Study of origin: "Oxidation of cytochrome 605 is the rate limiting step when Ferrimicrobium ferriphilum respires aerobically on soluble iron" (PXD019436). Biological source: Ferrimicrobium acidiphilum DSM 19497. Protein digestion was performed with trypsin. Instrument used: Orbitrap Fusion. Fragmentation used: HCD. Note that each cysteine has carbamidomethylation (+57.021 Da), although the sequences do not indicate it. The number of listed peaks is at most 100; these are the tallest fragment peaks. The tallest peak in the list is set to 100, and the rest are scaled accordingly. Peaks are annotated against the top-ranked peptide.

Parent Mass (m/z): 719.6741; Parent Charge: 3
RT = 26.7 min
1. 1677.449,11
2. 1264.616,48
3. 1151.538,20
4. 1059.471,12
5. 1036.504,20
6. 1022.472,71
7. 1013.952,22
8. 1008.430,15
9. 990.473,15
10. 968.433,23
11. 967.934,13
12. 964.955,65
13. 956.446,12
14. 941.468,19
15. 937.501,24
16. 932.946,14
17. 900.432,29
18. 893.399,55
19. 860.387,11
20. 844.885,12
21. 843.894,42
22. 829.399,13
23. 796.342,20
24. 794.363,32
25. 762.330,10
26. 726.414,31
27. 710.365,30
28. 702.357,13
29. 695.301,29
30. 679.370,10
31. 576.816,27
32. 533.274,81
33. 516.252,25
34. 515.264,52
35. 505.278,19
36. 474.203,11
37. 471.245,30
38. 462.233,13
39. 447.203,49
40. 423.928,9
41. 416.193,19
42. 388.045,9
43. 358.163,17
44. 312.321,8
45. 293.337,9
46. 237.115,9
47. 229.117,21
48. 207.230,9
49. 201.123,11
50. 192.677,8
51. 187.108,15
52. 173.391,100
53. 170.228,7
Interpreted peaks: 695.301 (y6) | 796.342 (y7) | 893.399 (y8) | 447.203 (y8^2) | 1008.430 (y9) | 794.363 (y14^2) | 843.894 (y15^2) | 900.432 (y16^2) | 964.955 (y17^2) | 1022.472 (y18^2) | 229.117 (b2) | 358.163 (b3) | 471.245 (b4) | 726.414 (b6) | 937.501 (b8) | 1264.616 (b11) | 829.399 (y8-CH4SO) | 956.446 (y17-NH3^2) | 990.473 (y18-CH4SO^2) | 1013.952 (y18-NH3^2) | 201.123 (a2)
Peptide candidates:
  IDELVRPNPDDPTGNAM[+15.9949]MR [0.55]
  IDELVRPNPDDPTGNAMM[+15.9949]R [0.40]
Too few site-determining ions to place the modification firmly.
Source protein: Isoleucine--tRNA ligase (ileS, A0A0D8FWJ5); Species: Ferrimicrobium acidiphilum; Measured neutral mass: 2156.000 Da